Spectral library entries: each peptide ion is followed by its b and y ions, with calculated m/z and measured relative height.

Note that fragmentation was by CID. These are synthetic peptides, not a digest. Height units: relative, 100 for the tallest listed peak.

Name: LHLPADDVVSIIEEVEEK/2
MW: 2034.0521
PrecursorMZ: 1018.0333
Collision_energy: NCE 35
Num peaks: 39
364.23 27 b3
405.20 1 y3
504.27 3 y4
524.28 3 b10^2
532.32 2 b5
538.28 1 y9^2
633.31 2 y5
637.35 3 y11^2
637.36 3 b12^2
647.35 4 b6
752.37 5 y13^2
762.35 9 y6
762.38 9 b7
766.40 2 b14^2
836.42 9 y15^2
861.45 5 b8
875.44 8 y7
880.46 3 b16^2
892.96 44 y16^2
944.98 7 b17^2
960.51 17 b9
961.49 38 y17^2
988.52 10 y8
1047.55 3 b10
1075.55 17 y9
1160.63 8 b11
1174.62 11 y10
1273.69 11 y11
1273.72 11 b12
1388.72 11 y12
1402.76 4 b13
1503.74 3 y13
1531.80 5 b14
1574.78 4 y14
1630.87 5 b15
1671.83 100 y15
1759.91 5 b16
1784.92 18 y16
1888.95 2 b17

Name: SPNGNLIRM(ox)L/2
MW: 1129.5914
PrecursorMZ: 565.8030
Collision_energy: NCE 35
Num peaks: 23
185.09 4 b2
279.14 7 y2
299.14 3 b3
331.21 1 y5^2
356.16 4 b4
388.23 1 y6^2
416.74 1 y7^2
426.74 5 b8^2
435.24 60 y3
470.20 8 b5
473.76 9 y8^2
500.26 73 b9^2
522.29 22 y9^2
548.32 100 y4
583.28 8 b6
661.41 22 y5
696.37 9 b7
775.45 11 y6
832.47 24 y7
852.47 12 b8
946.51 12 y8
999.50 8 b9
1043.57 1 y9

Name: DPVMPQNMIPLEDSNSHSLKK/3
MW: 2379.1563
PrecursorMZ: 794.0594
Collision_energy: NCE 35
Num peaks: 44
238.17 1 y4^2
275.21 1 y2
306.70 1 y5^2
312.16 25 b3
350.21 1 y6^2
388.29 1 y3
407.23 1 y7^2
443.20 25 b4
450.75 2 y8^2
475.32 1 y4
508.26 1 y9^2
540.25 1 b5
572.78 1 y10^2
612.38 1 y5
629.33 1 y11^2
668.31 2 b6
677.85 9 y12^2
699.41 1 y6
734.39 4 y13^2
782.35 6 b7
799.91 1 y14^2
813.46 1 y7
856.94 7 y15^2
900.49 2 y8
913.39 2 b8
920.96 4 y16^2
953.43 1 b17^2
996.94 1 b18^2
1015.52 2 y9
1026.47 8 b9
1035.01 100 y18^2
1123.53 1 b10
1133.07 1 y20^2
1144.56 1 y10
1236.61 1 b11
1257.64 1 y11
1354.70 8 y12
1365.65 1 b12
1467.78 1 y13
1480.68 1 b13
1567.71 1 b14
1598.82 1 y14
1681.76 1 b15
1712.86 1 y15

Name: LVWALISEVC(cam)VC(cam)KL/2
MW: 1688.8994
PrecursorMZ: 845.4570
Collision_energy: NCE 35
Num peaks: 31
260.20 14 y2
399.24 6 b3
420.23 37 y3
454.22 1 y7^2
470.28 18 b4
497.74 1 y8^2
519.30 27 y4
554.28 1 y9^2
583.36 52 b5
610.82 1 y10^2
646.34 1 y11^2
679.33 79 y5
696.44 100 b6
739.38 13 y12^2
778.40 37 y6
779.91 43 b13^2
783.48 26 b7
788.91 2 y13^2
907.44 28 y7
912.52 24 b8
994.47 77 y8
1011.59 83 b9
1107.55 35 y9
1171.62 34 b10
1220.64 10 y10
1270.69 55 b11
1291.67 5 y11
1430.72 60 b12
1477.75 3 y12
1558.81 2 b13
1576.82 1 y13

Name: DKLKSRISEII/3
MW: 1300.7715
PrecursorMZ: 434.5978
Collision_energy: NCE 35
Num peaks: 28
132.10 3 y1
179.11 1 b3^2
243.16 1 b4^2
244.13 1 b2
245.19 1 y2
357.21 1 b3
364.72 1 b6^2
374.23 1 y3
409.24 1 y7^2
421.27 1 b7^2
461.26 1 y4
464.78 1 b8^2
473.29 1 y8^2
485.31 1 b4
529.30 7 b9^2
529.83 6 y9^2
572.34 2 b5
574.34 1 y5
585.85 100 b10^2
593.88 1 y10^2
728.44 1 b6
730.45 1 y6
817.48 1 y7
841.53 1 b7
928.56 1 b8
945.57 1 y8
1057.60 1 b9
1058.66 1 y9

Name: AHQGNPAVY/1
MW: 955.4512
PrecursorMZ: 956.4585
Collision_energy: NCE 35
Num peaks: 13
281.15 1 y2
337.16 2 b3
352.19 1 y3
394.18 1 b4
449.24 3 y4
508.23 21 b5
563.28 1 y5
605.28 2 b6
620.30 1 y6
676.32 14 b7
748.36 7 y7
775.38 100 b8
885.42 1 y8

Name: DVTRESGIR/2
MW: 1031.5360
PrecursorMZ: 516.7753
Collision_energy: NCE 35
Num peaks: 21
175.12 11 y1
215.10 2 b2
281.15 1 y5^2
288.20 1 y2
301.15 1 b5^2
316.15 1 b3
345.22 3 y3
359.20 3 y6^2
373.18 1 b7^2
409.73 5 y7^2
432.26 17 y4
459.26 100 y8^2
472.25 7 b4
561.30 10 y5
601.29 8 b5
688.33 2 b6
717.40 1 y6
745.35 8 b7
818.45 1 y7
858.43 20 b8
917.52 1 y8

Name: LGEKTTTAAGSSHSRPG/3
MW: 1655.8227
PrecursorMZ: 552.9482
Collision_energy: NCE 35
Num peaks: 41
171.11 2 b2
173.09 7 y2
277.15 17 y5^2
300.16 10 b3
320.66 14 y6^2
329.19 9 y3
364.18 12 y7^2
366.20 3 b7^2
392.69 33 y8^2
401.72 9 b8^2
416.23 60 y4
428.21 26 y9^2
428.25 26 b4
437.24 8 b9^2
463.73 21 y10^2
465.75 16 b10^2
509.26 35 b11^2
514.25 39 y11^2
529.30 23 b5
552.78 3 b12^2
564.77 13 y12^2
615.30 100 y13^2
621.31 23 b13^2
630.35 3 b6
640.32 26 y6
664.83 8 b14^2
679.34 44 y14^2
727.35 14 y7
731.39 6 b7
742.88 45 b15^2
743.87 15 y15^2
772.38 24 y16^2
784.37 31 y8
802.43 15 b8
855.41 15 y9
873.47 12 b9
926.44 3 y10
930.49 10 b10
1017.52 3 b11
1027.49 2 y11
1104.55 5 b12

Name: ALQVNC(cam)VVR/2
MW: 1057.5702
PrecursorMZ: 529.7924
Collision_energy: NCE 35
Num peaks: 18
175.12 23 y1
185.13 17 b2
267.15 2 y4^2
274.19 39 y2
313.19 41 b3
324.17 32 y5^2
373.26 42 y3
412.26 28 b4
437.73 100 y7^2
494.27 53 y8^2
533.29 2 y4
647.33 70 y5
686.33 42 b6
746.40 77 y6
785.40 31 b7
874.46 35 y7
884.47 22 b8
987.54 1 y8

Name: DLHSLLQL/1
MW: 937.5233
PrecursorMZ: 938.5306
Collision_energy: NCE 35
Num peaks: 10
366.18 9 b3
373.24 1 y3
453.21 12 b4
486.33 1 y4
566.29 37 b5
573.36 3 y5
679.38 100 b6
710.42 22 y6
807.44 98 b7
823.50 9 y7

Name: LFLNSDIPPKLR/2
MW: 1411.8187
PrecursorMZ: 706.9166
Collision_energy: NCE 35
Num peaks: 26
261.16 9 b2
288.20 4 y2
362.25 1 y6^2
374.24 4 b3
416.30 1 y3
463.28 2 y8^2
488.29 4 b4
513.35 8 y4
520.30 9 y9^2
563.32 2 b10^2
575.32 3 b5
576.84 21 y10^2
610.40 100 y5
650.37 8 y11^2
690.35 20 b6
723.49 31 y6
803.43 8 b7
838.51 11 y7
900.48 1 b8
925.55 14 y8
997.54 1 b9
1039.59 15 y9
1125.63 5 b10
1152.67 10 y10
1238.71 8 b11
1299.74 1 y11

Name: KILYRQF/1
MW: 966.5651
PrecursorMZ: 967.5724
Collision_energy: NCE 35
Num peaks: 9
294.14 1 y2
355.27 3 b3
450.25 5 y3
518.33 8 b4
613.31 13 y4
674.43 100 b5
726.39 10 y5
802.49 54 b6
839.48 9 y6